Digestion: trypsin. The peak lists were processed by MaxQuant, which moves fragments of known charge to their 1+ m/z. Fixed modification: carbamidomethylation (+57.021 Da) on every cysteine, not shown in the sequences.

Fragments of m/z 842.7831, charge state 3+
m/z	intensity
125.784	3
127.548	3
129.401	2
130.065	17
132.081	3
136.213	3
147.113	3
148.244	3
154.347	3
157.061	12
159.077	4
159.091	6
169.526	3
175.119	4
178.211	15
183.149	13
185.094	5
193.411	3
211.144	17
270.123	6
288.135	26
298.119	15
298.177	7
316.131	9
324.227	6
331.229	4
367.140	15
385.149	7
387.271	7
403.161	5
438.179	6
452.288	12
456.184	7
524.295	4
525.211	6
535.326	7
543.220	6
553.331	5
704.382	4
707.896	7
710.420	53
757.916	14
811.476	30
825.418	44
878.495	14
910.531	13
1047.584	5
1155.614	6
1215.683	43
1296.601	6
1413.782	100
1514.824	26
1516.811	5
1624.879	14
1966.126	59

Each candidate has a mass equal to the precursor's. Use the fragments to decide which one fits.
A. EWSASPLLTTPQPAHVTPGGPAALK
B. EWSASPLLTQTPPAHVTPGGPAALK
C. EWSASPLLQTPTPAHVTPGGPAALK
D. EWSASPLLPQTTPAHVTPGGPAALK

The answer is EWSASPLLQTPTPAHVTPGGPAALK, option C.

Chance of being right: 99%
Fragment assignments: y1 147.113 | internal-SA 159.077 | imm W 159.091 | internal-PL-CO 183.149 | internal-SP 185.094 | internal-PL 211.144 | a2 288.135 | b2-H2O 298.119 | internal-SPL 298.177 | b2 316.131 | internal-PLL 324.227 | y3 331.229 | b3-H2O 385.149 | b3 403.161 | internal-PLLQ 452.288 | b4-H2O 456.184 | y11^2 524.295 | b5-H2O 543.220 | internal-PLLQT 553.331 | y8 710.420 | y16^2 757.916 | y9 811.476 | y18^2 878.495 | y10 910.531 | y11 1047.584 | y13 1215.683 | y15 1413.782 | y16 1514.824 | y17-H2O 1624.879 | y20 1966.126